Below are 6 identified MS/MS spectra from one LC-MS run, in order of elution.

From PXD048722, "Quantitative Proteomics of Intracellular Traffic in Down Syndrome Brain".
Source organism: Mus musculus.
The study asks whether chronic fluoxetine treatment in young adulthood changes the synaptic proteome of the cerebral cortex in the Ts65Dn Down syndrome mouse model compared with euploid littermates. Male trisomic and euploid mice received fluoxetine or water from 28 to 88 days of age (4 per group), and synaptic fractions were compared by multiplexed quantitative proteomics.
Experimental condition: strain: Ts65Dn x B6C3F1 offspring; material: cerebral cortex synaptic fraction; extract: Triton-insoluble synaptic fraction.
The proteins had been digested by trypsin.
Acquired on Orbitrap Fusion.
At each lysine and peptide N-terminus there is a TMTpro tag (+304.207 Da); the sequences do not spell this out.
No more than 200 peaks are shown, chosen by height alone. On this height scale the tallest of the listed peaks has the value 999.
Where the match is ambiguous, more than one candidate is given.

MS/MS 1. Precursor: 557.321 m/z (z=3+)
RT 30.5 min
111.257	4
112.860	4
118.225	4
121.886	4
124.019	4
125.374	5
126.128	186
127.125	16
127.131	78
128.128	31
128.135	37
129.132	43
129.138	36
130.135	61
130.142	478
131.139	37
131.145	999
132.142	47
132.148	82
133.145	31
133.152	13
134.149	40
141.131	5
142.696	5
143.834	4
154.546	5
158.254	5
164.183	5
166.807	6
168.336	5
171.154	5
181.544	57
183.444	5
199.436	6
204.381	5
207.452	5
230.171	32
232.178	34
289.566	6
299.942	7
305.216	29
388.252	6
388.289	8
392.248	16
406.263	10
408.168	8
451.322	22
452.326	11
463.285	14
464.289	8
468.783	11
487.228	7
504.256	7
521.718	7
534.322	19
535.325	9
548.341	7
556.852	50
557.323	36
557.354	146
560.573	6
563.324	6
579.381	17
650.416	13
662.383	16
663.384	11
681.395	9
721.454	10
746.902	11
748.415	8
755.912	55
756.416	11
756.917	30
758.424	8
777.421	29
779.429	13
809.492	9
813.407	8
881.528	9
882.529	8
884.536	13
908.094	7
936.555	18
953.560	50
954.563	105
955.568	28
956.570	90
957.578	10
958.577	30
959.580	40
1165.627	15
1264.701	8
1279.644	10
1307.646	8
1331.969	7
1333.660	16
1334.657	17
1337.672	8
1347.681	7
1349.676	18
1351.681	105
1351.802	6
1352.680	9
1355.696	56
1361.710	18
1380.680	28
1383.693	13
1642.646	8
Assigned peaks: y5 504.256; y6 936.555; y6++ 468.783; y9 1165.627; y10 1264.701; b1 406.263; b10++ 748.415; y5-NH3 487.228; precursor+++ 557.323; intact tag 305.216; reporter 126.128; reporter 127.125; reporter 127.131; reporter 128.128; reporter 128.135; reporter 129.132; reporter 129.138; reporter 130.135; reporter 130.142; reporter 131.139; reporter 131.145; reporter 132.142; reporter 132.148; reporter 133.145; reporter 133.152; reporter 134.149
First choice: TVGGDKNGGTR, probability 90%
Chemical formula: C57[13C]14H122N18[15N]4O23 | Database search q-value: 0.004 | Protein: Large ribosomal subunit protein eL6 (Rpl6, P47911) | Precursor neutral mass: 1668.941 Da | Order taken from the database: G3-D5, N7-T10

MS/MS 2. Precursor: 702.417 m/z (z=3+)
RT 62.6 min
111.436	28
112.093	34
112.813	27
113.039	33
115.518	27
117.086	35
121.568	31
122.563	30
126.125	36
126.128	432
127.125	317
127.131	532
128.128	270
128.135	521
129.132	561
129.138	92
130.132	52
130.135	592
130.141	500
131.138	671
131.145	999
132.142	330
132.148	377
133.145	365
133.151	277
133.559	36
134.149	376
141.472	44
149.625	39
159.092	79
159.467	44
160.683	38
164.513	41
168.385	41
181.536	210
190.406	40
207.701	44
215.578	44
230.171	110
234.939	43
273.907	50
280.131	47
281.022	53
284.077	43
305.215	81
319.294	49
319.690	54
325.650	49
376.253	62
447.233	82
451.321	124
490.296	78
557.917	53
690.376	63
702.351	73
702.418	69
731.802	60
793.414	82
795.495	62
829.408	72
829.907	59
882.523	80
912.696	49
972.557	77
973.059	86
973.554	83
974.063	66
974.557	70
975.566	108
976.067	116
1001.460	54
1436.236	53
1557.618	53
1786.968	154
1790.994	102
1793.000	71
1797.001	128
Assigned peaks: y1 451.321; y5 795.495; y6 882.523; b1 376.253; b2 490.296; b4 690.376; precursor+++ 702.418; intact tag 305.215; reporter 126.125; reporter 126.128; reporter 127.125; reporter 127.131; reporter 128.128; reporter 128.135; reporter 129.132; reporter 129.138; reporter 130.132; reporter 130.135; reporter 130.141; reporter 131.138; reporter 131.145; reporter 132.142; reporter 132.148; reporter 133.145; reporter 133.151; reporter 134.149
First choice: ANAEKTSGSSIK, probability 90%
Chemical formula: C72[13C]21H160N18[15N]6O29 | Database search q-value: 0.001 | Protein: ATP synthase F(1) complex subunit epsilon, mitochondrial (Atp5f1e, P56382) | Precursor neutral mass: 2104.229 Da | Order taken from the database: A3-E4, K5-T6, G8-I11

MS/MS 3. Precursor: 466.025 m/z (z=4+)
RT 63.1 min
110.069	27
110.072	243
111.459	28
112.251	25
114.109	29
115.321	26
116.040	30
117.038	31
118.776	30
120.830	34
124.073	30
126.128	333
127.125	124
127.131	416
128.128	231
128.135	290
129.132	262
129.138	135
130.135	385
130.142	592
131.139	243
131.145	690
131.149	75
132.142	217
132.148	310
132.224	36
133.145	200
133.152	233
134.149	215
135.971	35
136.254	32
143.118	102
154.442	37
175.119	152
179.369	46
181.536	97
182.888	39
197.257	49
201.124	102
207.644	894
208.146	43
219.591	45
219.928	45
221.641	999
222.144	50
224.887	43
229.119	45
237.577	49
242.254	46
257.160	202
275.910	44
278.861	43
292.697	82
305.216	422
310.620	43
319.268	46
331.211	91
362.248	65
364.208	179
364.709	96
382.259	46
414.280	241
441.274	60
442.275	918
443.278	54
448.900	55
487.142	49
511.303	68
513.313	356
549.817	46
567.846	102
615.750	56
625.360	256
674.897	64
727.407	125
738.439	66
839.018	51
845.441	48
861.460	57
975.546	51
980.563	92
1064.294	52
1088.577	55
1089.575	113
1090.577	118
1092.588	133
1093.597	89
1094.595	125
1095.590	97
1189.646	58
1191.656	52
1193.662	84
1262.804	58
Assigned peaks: y1 175.119; y3 331.211; y4++ 382.259; y6++ 511.303; y7++ 567.846; y8++ 625.360; y9++ 674.897; b1 442.275; b1++ 221.641; b2 513.313; b2++ 257.160; b4 727.407; b4++ 364.208; a1 414.280; DI-CO internal 201.124; DI internal 229.119; imm. H 110.072; intact tag 305.216; reporter 126.128; reporter 127.125; reporter 127.131; reporter 128.128; reporter 128.135; reporter 129.132; reporter 129.138; reporter 130.135; reporter 130.142; reporter 131.139; reporter 131.145; reporter 131.149; reporter 132.142; reporter 132.148; reporter 133.145; reporter 133.152; reporter 134.149; b1++ 13C 222.144; b4++ 13C 364.709; b1 13C 443.278
First choice: HAVDIEEKGVR, probability 99%
Chemical formula: C69[13C]14H139N19[15N]4O24 | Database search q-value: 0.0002 | Protein: Septin-4 (Septin4, P28661) | Precursor neutral mass: 1860.071 Da | Order taken from the database: G9-V10

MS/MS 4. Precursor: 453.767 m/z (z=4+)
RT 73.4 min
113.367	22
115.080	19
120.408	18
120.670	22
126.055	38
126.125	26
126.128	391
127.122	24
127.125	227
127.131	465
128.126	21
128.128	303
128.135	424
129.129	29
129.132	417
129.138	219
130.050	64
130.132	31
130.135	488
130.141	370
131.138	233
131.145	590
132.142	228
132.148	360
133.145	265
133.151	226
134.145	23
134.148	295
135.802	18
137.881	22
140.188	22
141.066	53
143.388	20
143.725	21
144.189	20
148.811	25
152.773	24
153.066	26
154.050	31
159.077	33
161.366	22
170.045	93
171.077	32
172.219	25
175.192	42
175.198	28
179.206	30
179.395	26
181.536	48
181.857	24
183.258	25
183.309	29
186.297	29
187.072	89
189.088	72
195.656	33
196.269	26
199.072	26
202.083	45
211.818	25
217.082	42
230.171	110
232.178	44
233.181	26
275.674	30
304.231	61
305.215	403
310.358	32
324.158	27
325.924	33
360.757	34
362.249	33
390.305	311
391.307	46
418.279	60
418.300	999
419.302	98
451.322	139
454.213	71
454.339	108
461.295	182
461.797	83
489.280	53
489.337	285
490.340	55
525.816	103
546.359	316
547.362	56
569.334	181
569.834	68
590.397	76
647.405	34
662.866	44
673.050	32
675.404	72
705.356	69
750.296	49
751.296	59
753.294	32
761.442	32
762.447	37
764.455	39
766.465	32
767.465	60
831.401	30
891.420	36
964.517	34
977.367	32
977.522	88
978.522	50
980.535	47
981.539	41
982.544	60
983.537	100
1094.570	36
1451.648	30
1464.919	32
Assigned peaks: y1 451.322; y3++ 360.757; y5++ 461.295; y6++ 525.816; y7++ 569.334; b1 418.300; b2 489.337; b3 546.359; b4 675.404; y2-NH3 590.397; a1 390.305; a4 647.405; GE-CO internal 159.077; GE internal 187.072; ES-CO internal 189.088; ES-H2O internal 199.072; SN internal 202.083; ES internal 217.082; intact tag 305.215; reporter 126.125; reporter 126.128; reporter 127.122; reporter 127.125; reporter 127.131; reporter 128.126; reporter 128.128; reporter 128.135; reporter 129.129; reporter 129.132; reporter 129.138; reporter 130.132; reporter 130.135; reporter 130.141; reporter 131.138; reporter 131.145; reporter 132.142; reporter 132.148; reporter 133.145; reporter 133.151; reporter 134.145; reporter 134.148; a1 13C 391.307; b1 13C 419.302; y5++ 13C 461.797; b2 13C 490.340; b3 13C 547.362; y7++ 13C 569.834
First choice: LAGESESNLRK, probability 99%
Chemical formula: C65[13C]14H136N18[15N]4O25 | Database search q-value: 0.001 | Protein: Transitional endoplasmic reticulum ATPase (Vcp, Q01853) | Precursor neutral mass: 1811.039 Da | Order taken from the database: S7-N8, L9-R10

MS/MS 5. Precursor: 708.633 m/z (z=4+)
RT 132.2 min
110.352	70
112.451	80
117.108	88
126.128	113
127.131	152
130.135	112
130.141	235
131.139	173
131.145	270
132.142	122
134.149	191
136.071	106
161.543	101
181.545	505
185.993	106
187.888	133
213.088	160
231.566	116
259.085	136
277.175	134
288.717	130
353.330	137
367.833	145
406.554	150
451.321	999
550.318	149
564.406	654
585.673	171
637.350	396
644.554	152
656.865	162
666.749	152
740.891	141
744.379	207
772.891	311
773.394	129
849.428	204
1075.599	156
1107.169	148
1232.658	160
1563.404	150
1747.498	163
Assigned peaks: y1 451.321; y2 564.406; b3 550.318; b4 637.350; b6 849.428; b8 1075.599; b11++ 744.379; b12++ 772.891; PD internal 213.088; reporter 126.128; reporter 127.131; reporter 130.135; reporter 130.141; reporter 131.139; reporter 131.145; reporter 132.142; reporter 134.149; b12++ 13C 773.394
First choice: GSTSPDLLM[+15.9949]HQGPPDTAEIIK, probability 90%
Chemical formula: C111[13C]14H205N27[15N]4O40S | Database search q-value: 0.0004 | Precursor neutral mass: 2830.503 Da | Order taken from the database: G1-T3, P5-D6, M9-Q11, P13-I19

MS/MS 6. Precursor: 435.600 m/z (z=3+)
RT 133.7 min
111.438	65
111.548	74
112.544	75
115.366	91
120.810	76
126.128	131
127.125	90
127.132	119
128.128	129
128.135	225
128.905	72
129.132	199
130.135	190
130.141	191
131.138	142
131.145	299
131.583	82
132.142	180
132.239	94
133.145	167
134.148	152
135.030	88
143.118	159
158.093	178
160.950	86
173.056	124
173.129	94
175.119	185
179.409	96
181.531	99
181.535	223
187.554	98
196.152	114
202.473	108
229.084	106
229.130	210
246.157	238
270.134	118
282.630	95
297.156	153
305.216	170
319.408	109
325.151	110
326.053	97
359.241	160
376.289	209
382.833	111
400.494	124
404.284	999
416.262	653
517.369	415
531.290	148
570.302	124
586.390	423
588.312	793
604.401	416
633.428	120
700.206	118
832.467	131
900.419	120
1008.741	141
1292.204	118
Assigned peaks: y1 175.119; y2 246.157; y3 359.241; y4 416.262; y5 531.290; y6 588.312; b1 404.284; b2 517.369; b3 604.401; y1-NH3 158.093; y2-NH3 229.130; y6-H2O 570.302; b3-H2O 586.390; a1 376.289; GD internal 173.056; intact tag 305.216; reporter 126.128; reporter 127.125; reporter 127.132; reporter 128.128; reporter 128.135; reporter 129.132; reporter 130.135; reporter 130.141; reporter 131.138; reporter 131.145; reporter 132.142; reporter 133.145; reporter 134.148
First choice: VLSIGDGIAR, probability 99%
Chemical formula: C51[13C]7H102N14[15N]2O17 | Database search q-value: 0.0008 | Protein: ATP synthase F(1) complex subunit alpha, mitochondrial (Atp5f1a, Q03265) | Precursor neutral mass: 1303.778 Da | Order taken from the database: none